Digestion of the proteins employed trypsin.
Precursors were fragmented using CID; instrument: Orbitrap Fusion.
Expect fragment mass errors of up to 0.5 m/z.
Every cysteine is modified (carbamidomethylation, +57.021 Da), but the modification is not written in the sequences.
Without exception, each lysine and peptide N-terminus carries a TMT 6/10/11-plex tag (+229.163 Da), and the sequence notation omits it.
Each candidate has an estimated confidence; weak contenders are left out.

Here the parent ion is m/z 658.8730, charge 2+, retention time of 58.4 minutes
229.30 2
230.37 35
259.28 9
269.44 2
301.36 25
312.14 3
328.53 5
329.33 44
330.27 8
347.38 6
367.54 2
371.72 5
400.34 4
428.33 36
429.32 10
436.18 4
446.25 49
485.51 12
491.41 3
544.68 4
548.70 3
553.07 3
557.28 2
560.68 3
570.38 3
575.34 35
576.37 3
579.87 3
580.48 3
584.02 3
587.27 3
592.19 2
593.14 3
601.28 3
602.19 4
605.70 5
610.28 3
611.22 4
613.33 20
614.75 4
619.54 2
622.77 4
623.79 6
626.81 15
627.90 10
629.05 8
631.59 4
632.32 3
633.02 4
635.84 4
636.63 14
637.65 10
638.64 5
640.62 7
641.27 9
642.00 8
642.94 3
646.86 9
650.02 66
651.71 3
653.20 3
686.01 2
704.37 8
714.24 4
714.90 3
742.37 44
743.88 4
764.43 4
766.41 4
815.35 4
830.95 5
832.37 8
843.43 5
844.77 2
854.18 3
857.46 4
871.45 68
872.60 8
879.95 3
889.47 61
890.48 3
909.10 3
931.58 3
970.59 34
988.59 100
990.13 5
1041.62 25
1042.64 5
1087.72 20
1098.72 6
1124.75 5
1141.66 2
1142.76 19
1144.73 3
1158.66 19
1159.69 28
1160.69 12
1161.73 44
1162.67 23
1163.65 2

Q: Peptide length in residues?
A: 10 residues in total.

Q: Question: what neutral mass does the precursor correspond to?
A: Applying (m/z − 1.00728) × 2 yields 1315.731 Da.

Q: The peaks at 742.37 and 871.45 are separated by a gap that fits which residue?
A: A gap of 129.08 fits glutamate (E), residue mass 129.04.

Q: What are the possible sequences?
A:
- VVGQEEVATR [firm, 99%]

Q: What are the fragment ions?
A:
  259.28 y2-NH3
  301.36 a1
  329.33 b1
  347.38 y3
  400.34 a2
  428.33 b2
  446.25 y4
  485.51 b3
  557.28 y5-H2O
  575.34 y5
  576.37 y5 13C
  613.33 b4
  650.02 prec-H2O++
  704.37 y6
  742.37 b5
  832.37 y7
  871.45 b6
  872.60 b6 13C
  889.47 y8
  890.48 y8 13C
  970.59 b7
  988.59 y9
  1041.62 b8
  1042.64 b8 13C
  1142.76 b9